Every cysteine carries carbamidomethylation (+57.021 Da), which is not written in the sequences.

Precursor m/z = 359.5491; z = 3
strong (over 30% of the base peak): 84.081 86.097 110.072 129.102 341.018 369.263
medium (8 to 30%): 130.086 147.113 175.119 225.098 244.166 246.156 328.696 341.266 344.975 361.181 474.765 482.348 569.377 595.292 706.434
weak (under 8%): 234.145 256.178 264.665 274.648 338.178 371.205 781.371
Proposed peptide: RVILSHHSK
How sure: high
Next best: nothing close
Mods: none | Elemental formula: C47H81N17O12 | Mass error: +0.4 ppm | Explained intensity: 76% | Source protein: Flavin-containing monooxygenase (100124247, A0A7M7GI64) | Organism: Nasonia vitripennis
Labelled peaks: K-NH3 immonium (84.081), L/I immonium (86.097), H immonium (110.072), y1-H2O+ (129.102), y1-NH3+ (130.086), y1+ (147.113), int SH (225.098), y2+ (234.145), b2+ (256.178), a3+ (341.266), b3+ (369.263), y3+ (371.205), b4+ (482.348), b5+ (569.377), y5+ (595.292), b6+ (706.434)

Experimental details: Sample: Nasonia vitripennis. Cleaved with trypsin. The spectra were recorded on Q Exactive HF.